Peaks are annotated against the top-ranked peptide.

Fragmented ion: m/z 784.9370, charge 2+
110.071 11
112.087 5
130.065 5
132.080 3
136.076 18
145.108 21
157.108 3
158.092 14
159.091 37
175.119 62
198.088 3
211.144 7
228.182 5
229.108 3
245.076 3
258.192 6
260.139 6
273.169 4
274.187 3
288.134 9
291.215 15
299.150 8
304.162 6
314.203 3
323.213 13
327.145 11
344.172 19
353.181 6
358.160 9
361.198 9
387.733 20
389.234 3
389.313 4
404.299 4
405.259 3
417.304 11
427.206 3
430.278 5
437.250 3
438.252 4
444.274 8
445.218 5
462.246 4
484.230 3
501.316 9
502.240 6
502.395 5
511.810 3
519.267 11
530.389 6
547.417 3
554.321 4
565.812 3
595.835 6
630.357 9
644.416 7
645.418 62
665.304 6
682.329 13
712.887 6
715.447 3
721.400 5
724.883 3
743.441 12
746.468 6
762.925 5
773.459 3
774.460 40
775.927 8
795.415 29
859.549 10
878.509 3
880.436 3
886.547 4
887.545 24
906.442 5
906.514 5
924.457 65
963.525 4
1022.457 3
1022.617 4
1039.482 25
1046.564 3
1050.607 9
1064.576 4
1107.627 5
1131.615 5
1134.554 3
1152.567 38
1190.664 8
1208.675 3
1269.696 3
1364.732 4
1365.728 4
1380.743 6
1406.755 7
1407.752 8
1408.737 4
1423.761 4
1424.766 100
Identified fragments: y1 = 175.119; y2 = 361.198; y3 = 462.246; y4 = 519.267; y5 = 682.329; y6 = 795.415; y7 = 924.457; y8 = 1039.482; y9 = 1152.567; b1 = 417.304; b2 = 530.389; b3 = 645.418; b4 = 774.460; b5 = 887.545; b5++ = 444.274; b6 = 1050.607; b7 = 1107.627; b7++ = 554.321; b8 = 1208.675; y1-H2O = 157.108; y1-NH3 = 158.092; y2-NH3 = 344.172; y3-NH3 = 445.218; y4-NH3 = 502.240; y5-NH3 = 665.304; y7-H2O = 906.442; y8-NH3 = 1022.457; y9-H2O = 1134.554; b8-H2O = 1190.664; b8-H2O++ = 595.835; a1 = 389.313; a2 = 502.395; a4 = 746.468; a5 = 859.549; a6 = 1022.617; precursor-H2O++ = 775.927; int DE = 245.076; int TW-CO = 260.139; int TW = 288.134; int LDE = 358.160; immonium R-NH3 = 112.087; immonium Y = 136.076; immonium W = 159.091; intact tag = 145.108
Hits:
#1 (itraq4)-K(itraq4)LDELYGTWR 0.99
PTMs: an iTRAQ 4-plex tag on the N-terminus and an iTRAQ 4-plex tag on K1
Chemical formula: C67[13C]6H113N17[15N]2O19
Monoisotopic mass: 1567.8602 Da
Mass error: -0.5 ppm
Explained intensity: 62%
Backbone bonds with an ion: 9 of 9
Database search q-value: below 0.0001
Source protein: Large ribosomal subunit protein uL4 (Rpl4, Q9D8E6)
Protein positions: 259-268

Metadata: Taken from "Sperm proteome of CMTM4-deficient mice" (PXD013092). In terms of species, the sample is from Mus musculus. Sample details: material: sperm; itraq mix: Cmtm4 knockout and wild type. Enzyme used for proteolysis: trypsin. The mass spectrometer used for acquisition was Q Exactive.